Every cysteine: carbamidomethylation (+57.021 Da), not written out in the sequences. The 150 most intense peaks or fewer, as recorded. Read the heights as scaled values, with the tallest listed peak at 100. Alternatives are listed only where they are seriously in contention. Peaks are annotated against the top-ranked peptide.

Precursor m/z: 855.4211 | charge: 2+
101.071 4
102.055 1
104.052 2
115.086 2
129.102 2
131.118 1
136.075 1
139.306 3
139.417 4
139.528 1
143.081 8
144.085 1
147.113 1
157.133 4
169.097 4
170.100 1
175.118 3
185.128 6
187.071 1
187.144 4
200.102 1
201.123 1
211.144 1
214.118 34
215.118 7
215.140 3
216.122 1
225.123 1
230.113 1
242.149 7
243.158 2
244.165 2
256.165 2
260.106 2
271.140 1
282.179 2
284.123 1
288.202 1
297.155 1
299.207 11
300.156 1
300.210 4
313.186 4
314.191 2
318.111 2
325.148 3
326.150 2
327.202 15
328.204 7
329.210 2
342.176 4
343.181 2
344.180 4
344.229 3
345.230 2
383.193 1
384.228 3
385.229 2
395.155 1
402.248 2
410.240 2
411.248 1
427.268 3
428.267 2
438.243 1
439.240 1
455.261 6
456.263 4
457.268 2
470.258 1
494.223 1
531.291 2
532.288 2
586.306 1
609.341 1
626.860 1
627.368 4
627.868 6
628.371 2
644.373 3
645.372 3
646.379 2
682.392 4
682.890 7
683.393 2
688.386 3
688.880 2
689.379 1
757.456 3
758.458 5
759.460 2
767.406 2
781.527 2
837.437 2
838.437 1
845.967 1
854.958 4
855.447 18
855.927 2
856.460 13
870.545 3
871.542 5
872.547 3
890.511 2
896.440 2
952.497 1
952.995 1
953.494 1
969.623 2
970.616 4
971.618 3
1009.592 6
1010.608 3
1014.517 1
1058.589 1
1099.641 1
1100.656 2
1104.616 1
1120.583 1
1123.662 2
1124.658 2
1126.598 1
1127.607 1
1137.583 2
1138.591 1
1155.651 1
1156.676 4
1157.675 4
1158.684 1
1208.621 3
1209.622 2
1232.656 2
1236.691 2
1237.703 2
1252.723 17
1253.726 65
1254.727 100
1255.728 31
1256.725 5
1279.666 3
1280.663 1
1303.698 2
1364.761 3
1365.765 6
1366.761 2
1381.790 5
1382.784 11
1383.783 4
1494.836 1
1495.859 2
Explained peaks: 175.118 -> y1+ +R; 288.202 -> y2+ +L; 890.511 -> y8+; 1232.656 -> y11+ +QDV; 1303.698 -> y12+ +A; 260.106 -> b2+ +MQ; 101.071 -> immonium Q; 104.052 -> immonium M
Match: MQM(+15.99)AQDVTSMVLALR (0.85)
Precursor error: -2.0 ppm
Explained intensity: 3%
Cleavages seen: 6 of 14
Probable second peptide in the scan: AAALQPGEVLLLENLR (2+), giving 143.081 -> b2+; 214.118 -> b3+; 327.202 -> b4+; 402.248 -> y3+; 455.261 -> b5+; 644.373 -> y5+; 757.456 -> y6+; 1252.723 -> y11+

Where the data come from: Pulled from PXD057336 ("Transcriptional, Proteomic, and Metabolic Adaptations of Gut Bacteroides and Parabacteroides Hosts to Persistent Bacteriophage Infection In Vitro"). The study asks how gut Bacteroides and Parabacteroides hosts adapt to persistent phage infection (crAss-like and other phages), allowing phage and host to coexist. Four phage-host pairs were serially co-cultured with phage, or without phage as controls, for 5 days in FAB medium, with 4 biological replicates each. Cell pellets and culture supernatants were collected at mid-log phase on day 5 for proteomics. Protease for the digest: trypsin. Note that the data were acquired on Orbitrap Exploris 480 with HCD fragmentation.